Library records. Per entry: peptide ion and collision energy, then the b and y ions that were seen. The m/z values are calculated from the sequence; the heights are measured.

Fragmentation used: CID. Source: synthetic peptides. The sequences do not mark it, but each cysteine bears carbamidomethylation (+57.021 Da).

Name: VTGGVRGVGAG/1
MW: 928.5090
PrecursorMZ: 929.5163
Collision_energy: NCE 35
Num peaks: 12
315.166 70 b4
414.235 160 b5
516.289 190 y6
570.336 999 b6
615.357 80 y7
627.357 230 b7
672.379 120 y8
726.426 90 b8
729.400 330 y9
783.447 220 b9
830.448 90 y10
854.484 619 b10

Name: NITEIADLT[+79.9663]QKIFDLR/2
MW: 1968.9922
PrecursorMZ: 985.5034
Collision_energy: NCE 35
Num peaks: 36
288.203 390 y2
329.182 20 b3
403.230 100 y3
458.225 70 b4
550.298 250 y4
571.309 170 b5
607.321 70 y9^2
642.346 120 b6
654.316 40 b11^2
663.382 310 y5
664.834 30 y10^2
700.353 120 y11^2
710.858 50 b12^2
756.895 80 y12^2
757.373 270 b7
784.392 150 b13^2
791.477 330 y6
821.416 90 y13^2
841.905 180 b14^2
870.457 190 b8
871.940 360 y14^2
898.448 40 b15^2
919.536 490 y7
928.482 999 y15^2
1100.550 190 y8
1179.529 50 b10
1213.634 390 y9
1307.624 50 b11
1328.661 100 y10
1399.698 190 y11
1420.708 180 b12
1512.782 40 y12
1567.777 100 b13
1682.804 380 b14
1742.872 40 y14
1795.888 20 b15

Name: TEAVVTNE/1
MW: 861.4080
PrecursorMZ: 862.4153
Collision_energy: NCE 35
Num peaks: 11
262.103 50 y2
302.135 150 b3
363.151 150 y3
401.203 310 b4
462.219 699 y4
500.271 999 b5
561.288 170 y5
601.319 689 b6
632.325 210 y6
715.362 450 b7
761.368 20 y7

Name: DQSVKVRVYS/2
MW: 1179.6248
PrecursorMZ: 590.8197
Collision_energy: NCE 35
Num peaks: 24
244.093 80 b2
269.113 53 y2
312.179 27 y5^2
329.182 27 b6^2
331.125 53 b3
368.182 53 y3
376.227 53 y6^2
407.233 93 b7^2
425.761 67 y7^2
430.193 160 b4
456.767 93 b8^2
469.277 200 y8^2
524.283 719 y4
533.306 586 y9^2
538.298 999 b9^2
558.288 213 b5
623.351 226 y5
657.357 133 b6
751.446 360 y6
813.458 67 b7
850.515 146 y7
912.526 40 b8
937.547 146 y8
1075.589 27 b9

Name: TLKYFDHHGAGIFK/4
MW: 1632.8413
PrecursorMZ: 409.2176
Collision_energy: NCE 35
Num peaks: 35
147.113 50 y1
215.139 100 b2
232.647 10 y4^2
289.493 340 y8^3
294.181 130 y2
296.676 30 y6^2
327.186 20 b5^2
343.234 20 b3
348.175 80 b8^3
365.206 110 y7^2
367.182 120 b9^3
376.858 70 y10^3
384.700 130 b6^2
390.861 270 b10^3
431.212 60 y11^3
433.735 500 y8^2
453.229 40 b7^2
464.287 280 y4
473.910 999 y12^3
491.249 250 y9^2
496.586 40 b13^3
506.297 10 b4
511.605 230 y13^3
521.759 100 b8^2
535.324 40 y5
550.270 100 b9^2
564.783 80 y10^2
585.788 30 b10^2
592.345 100 y6
614.299 190 b11^2
646.315 260 y11^2
653.366 10 b5
670.841 310 b12^2
729.404 30 y7
768.393 40 b6

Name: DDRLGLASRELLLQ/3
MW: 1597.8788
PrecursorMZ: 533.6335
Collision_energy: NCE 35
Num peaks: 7
260.160 70 y2
373.245 60 y3
492.765 10 b9^2
557.268 10 b5
613.828 210 b11^2
670.352 290 b6
726.912 999 b13^2

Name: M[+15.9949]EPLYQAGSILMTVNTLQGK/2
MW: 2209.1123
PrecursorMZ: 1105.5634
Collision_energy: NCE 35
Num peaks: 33
332.193 19 y3
445.277 75 y4
487.222 94 b4
546.325 189 y5
552.808 57 y10^2
650.285 151 b5
652.866 38 y12^2
660.367 339 y6
681.376 75 y13^2
716.895 75 y14^2
759.436 302 y7
778.344 189 b6
780.924 75 y15^2
849.381 283 b7
860.484 641 y8
862.456 151 y16^2
906.403 170 b8
918.998 113 y17^2
967.524 999 y18^2
991.524 886 y9
993.435 132 b9
1217.692 264 y11
1219.603 245 b11
1304.724 207 y12
1350.643 358 b12
1361.746 716 y13
1432.783 622 y14
1451.691 75 b13
1550.759 151 b14
1560.841 528 y15
1723.905 170 y16
1878.934 38 b17
1934.042 57 y18